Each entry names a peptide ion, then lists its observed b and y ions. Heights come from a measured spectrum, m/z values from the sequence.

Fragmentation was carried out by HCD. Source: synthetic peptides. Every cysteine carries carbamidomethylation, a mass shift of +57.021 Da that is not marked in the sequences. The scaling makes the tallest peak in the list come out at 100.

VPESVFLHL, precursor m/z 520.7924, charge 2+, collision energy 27
132.102 2 y1
197.128 5 b2
269.161 9 y2
326.171 2 b3
382.245 3 y3
413.203 2 b4
455.245 4 b8²⁺
471.258 100 y8²⁺
512.271 1 b5
529.313 5 y4
628.382 2 y5
715.414 15 y6
772.424 2 b7
844.456 15 y7
941.509 10 y8

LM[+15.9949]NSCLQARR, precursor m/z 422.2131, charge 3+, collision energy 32
175.119 13 y1
261.127 3 b2
265.662 2 y4²⁺
322.204 4 y5²⁺
402.219 7 y6²⁺
445.735 22 y7²⁺
502.756 100 y8²⁺
576.274 28 y9²⁺
643.400 1 y5

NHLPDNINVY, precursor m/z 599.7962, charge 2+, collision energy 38
182.081 20 y1
252.109 63 b2
281.150 9 y2
289.140 3 b5²⁺
346.162 5 b6²⁺
365.193 100 b3
395.193 1 y3
402.704 2 b7²⁺
577.273 15 b5
691.316 72 b6
804.400 23 b7
918.443 16 b8
1017.511 1 b9

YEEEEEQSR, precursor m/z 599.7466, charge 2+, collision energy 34
175.119 9 y1
262.151 11 y2
293.113 34 b2
390.210 13 y3
422.156 7 b3
519.252 19 y4
648.295 31 y5
777.337 37 y6
906.380 100 y7
1035.422 31 y8

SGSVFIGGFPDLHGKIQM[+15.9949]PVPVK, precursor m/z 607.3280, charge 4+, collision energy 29
145.061 10 b2
147.113 14 y1
232.093 30 b3
331.161 13 b4
343.234 26 y3
417.241 2 y11³⁺
454.936 5 y12³⁺
478.230 12 b5
525.629 52 y14³⁺
539.355 7 y5
556.828 10 y10²⁺
574.652 10 y15³⁺
593.659 5 y16³⁺
612.666 59 y17³⁺
625.358 18 y11²⁺
648.335 4 b7
650.361 25 y18³⁺
681.900 11 y12²⁺
686.391 4 y6
699.384 5 y19³⁺
732.406 3 y20³⁺
739.413 8 y13²⁺
780.424 3 y22³⁺
787.940 83 y14²⁺
814.449 4 y7
861.474 6 y15²⁺
889.985 13 y16²⁺
918.495 100 y17²⁺
927.533 3 y8
944.475 5 b18²⁺
975.037 10 y18²⁺
1112.650 5 y10
1249.708 3 y11

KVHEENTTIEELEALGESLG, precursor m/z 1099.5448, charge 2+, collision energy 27
189.123 3 y2
228.171 1 b2
276.155 5 y3
365.230 3 b3
405.198 3 y4
462.219 8 y5
494.272 2 b4
575.304 14 y6
591.293 3 b10²⁺
623.315 3 b5
646.341 12 y7
655.815 19 b11²⁺
712.357 20 b12²⁺
737.358 3 b6
775.383 5 y8
776.878 47 b13²⁺
812.397 100 b14²⁺
838.405 6 b7
868.939 64 b15²⁺
897.449 29 b16²⁺
939.453 7 b8
961.971 42 b17²⁺
1005.487 37 b18²⁺
1035.497 2 y19²⁺
1052.537 20 b9
1062.029 22 b19²⁺
1146.552 3 y11
1181.580 10 b10
1310.622 8 b11
1423.706 6 b12
1552.749 3 b13

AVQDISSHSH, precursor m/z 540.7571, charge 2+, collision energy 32
156.077 20 y1
171.113 50 b2
243.109 35 y2
299.171 25 b3
380.168 31 y3
455.704 36 y8²⁺
467.200 39 y4
554.232 100 y5
667.316 63 y6
782.343 75 y7
910.401 60 y8

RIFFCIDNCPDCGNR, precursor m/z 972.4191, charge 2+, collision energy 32
175.119 21 y1
506.214 100 y4
564.329 7 b4
718.294 10 y6
724.360 7 b5
878.324 11 y7
952.471 82 b7
992.367 60 y8
1066.514 7 b8
1107.394 8 y9
1226.545 15 b9
1438.624 58 b11
1674.646 9 y13
1787.730 8 y14

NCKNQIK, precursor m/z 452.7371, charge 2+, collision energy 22
147.113 55 y1
260.197 19 y2
275.081 46 b2
395.716 100 y6²⁺
502.298 42 y4
630.393 81 y5
645.277 10 b5
758.361 43 b6
790.424 18 y6